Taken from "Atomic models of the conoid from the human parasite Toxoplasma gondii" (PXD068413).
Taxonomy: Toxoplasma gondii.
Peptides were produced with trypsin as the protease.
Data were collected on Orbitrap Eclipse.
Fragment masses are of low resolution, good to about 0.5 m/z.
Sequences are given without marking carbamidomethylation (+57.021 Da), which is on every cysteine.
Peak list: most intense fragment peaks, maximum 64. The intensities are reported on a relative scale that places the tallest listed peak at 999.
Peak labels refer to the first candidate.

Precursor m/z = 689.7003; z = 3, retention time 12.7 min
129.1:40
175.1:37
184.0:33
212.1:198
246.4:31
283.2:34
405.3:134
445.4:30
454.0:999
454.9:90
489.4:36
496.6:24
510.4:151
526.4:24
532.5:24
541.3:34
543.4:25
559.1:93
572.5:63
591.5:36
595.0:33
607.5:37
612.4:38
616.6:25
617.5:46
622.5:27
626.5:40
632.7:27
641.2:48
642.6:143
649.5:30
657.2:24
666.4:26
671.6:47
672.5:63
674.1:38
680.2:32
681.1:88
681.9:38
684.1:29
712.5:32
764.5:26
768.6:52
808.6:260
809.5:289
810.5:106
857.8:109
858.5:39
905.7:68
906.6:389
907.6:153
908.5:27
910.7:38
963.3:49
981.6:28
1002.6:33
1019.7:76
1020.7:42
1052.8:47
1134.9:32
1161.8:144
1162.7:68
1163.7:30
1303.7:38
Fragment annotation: 175.1 [y1 +R] | 712.5 [y7] | 809.5 [y8 +P] | 405.3 [y8 2+] | 906.6 [y9 +P] | 454.0 [y9 2+] | 1303.7 [y14] | 857.8 [y18 2+] | 963.3 [y20 2+ +PN] | 642.6 [y20 3+] | 764.5 [b8] | 1019.7 [b11 +PAS] | 510.4 [b11 2+] | 1161.8 [b13 +AA] | 1002.6 [b11-NH3] | 212.1 [a3] | 810.5 [y8 13C] | 907.6 [y9 13C] | 1020.7 [b11 13C] | 1162.7 [b13 13C]
Ranking:
- AAPNPGKKPASAAPPAGTNHGR (high)
Mods: none; Calculated mass: 2066.0770 Da; Precursor mass error: +1.0 ppm; Matched intensity: 62%; Cleavages seen: 8 of 21; Specificity: one end was not made by the enzyme; Residues the ladder does not order: P3-N4, P5-K8, P9-S11, A16-G21